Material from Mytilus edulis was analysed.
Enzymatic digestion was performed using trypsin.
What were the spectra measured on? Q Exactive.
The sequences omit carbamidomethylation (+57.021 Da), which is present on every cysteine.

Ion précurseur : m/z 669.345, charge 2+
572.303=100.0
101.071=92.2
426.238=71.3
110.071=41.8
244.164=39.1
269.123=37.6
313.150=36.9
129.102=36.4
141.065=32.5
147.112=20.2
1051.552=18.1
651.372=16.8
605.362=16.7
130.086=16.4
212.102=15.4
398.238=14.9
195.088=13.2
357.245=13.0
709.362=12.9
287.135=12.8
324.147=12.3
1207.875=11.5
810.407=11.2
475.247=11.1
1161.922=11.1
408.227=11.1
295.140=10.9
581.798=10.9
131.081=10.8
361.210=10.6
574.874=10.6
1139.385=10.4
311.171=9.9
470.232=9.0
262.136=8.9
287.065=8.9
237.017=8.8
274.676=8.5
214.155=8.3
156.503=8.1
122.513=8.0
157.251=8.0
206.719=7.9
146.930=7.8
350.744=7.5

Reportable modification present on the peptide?
No, nothing to report.

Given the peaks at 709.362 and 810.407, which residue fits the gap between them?
Measured gap 101.045 versus residue mass 101.048: a match to threonine (T).

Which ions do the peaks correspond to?
m/z 147.11: y1
m/z 262.14: y2
m/z 361.21: y3
m/z 475.25: y4
m/z 572.30: y5
m/z 709.36: y6
m/z 810.41: y7
m/z 1051.55: y9
m/z 287.14: b3
m/z 129.10: y1-H2O
m/z 130.09: y1-NH3
m/z 581.80: y10-NH3^2
m/z 141.07: b2-H2O
m/z 269.12: b3-H2O
m/z 131.08: a2
m/z 311.17: int PNV
m/z 101.07: imm. Q
m/z 110.07: imm. H

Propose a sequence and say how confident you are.
GTQLQTHPNVDK [confident]

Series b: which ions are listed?
b3.